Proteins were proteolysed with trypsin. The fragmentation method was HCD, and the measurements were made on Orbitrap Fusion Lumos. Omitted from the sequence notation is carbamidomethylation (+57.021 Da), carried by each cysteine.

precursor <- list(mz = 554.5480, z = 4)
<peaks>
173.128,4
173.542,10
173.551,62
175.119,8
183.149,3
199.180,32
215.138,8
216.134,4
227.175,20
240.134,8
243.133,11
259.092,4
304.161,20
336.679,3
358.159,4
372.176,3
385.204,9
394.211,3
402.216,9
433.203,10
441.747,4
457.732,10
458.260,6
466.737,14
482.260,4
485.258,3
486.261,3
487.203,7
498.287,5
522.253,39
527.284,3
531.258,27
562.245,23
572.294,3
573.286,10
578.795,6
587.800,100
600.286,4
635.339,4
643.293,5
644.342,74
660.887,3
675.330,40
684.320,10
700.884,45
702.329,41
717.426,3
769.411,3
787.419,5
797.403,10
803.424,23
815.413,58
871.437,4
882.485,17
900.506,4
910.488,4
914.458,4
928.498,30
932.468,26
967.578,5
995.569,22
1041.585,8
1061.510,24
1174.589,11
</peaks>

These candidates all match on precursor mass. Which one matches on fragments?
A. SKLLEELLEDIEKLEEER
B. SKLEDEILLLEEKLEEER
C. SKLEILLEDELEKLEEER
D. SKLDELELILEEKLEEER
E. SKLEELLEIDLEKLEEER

Choose B, SKLEDEILLLEEKLEEER. Matched b and y ions stand at 10 for A, 22 for B, 14 for C, 20 for D and 11 for E.

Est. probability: 99%
Fragment matches: 175.119 [y1], 304.161 [y2], 433.203 [y3], 562.245 [y4], 675.330 [y5], 803.424 [y6], 402.216 [y6 2+], 932.468 [y7], 466.737 [y7 2+], 1061.510 [y8], 531.258 [y8 2+], 1174.589 [y9], 587.800 [y9 2+], 644.342 [y10 2+], 700.884 [y11 2+], 216.134 [b2], 458.260 [b4], 573.286 [b5], 702.329 [b6], 815.413 [b7], 928.498 [b8], 1041.585 [b9], 914.458 [y7-H2O], 457.732 [y7-H2O 2+], 522.253 [y8-H2O 2+], 578.795 [y9-H2O 2+], 635.339 [y10-H2O 2+], 684.320 [b6-H2O], 797.403 [b7-H2O], 910.488 [b8-H2O], 787.419 [a7], 900.506 [a8], 199.180 [internal IL-CO], 215.138 [internal LE-CO], 227.175 [internal IL], 243.133 [internal LE], 259.092 [internal EE], 358.159 [internal LED], 372.176 [internal LEE], 485.258 [internal LLEE], 487.203 [internal LEDE]